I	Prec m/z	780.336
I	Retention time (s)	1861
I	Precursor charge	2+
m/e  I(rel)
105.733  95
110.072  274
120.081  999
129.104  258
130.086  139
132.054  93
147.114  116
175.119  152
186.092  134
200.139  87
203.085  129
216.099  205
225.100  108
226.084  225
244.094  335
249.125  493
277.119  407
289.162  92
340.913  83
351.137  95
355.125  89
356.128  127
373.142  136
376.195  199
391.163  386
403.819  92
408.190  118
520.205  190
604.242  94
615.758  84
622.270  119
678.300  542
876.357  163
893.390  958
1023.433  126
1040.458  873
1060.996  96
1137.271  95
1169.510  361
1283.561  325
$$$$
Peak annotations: 175.119 (y1+); 289.162 (y2+); 376.195 (y3+); 678.300 (y6+); 893.390 (y8+); 1040.458 (y9+); 1169.510 (y10+); 277.119 (b2+); 391.163 (b3+); 520.205 (b4+); 876.357 (y8-NH3+); 1023.433 (y9-NH3+); 249.125 (a2+); 216.099 (internal NT); 226.084 (internal EN-H2O); 244.094 (internal EN); 120.081 (imm F)
ID: FENEFNTGNMSNR
Estimated probability: 0.99
Mods: none; Matched intensity: 69%; Backbone bonds with an ion: 8 of 12; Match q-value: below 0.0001; Organism: Saccharomyces cerevisiae; Residues whose order the peaks leave open: F1-E2, N6-T7, G8-M10

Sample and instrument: organism=Saccharomyces cerevisiae. Conditions of this sample: material: mitochondria; genotype: wild type; method: Orbitrap Exploris 480, DDA positive mode. Peptides were produced with trypsin as the protease. Acquired with HCD fragmentation.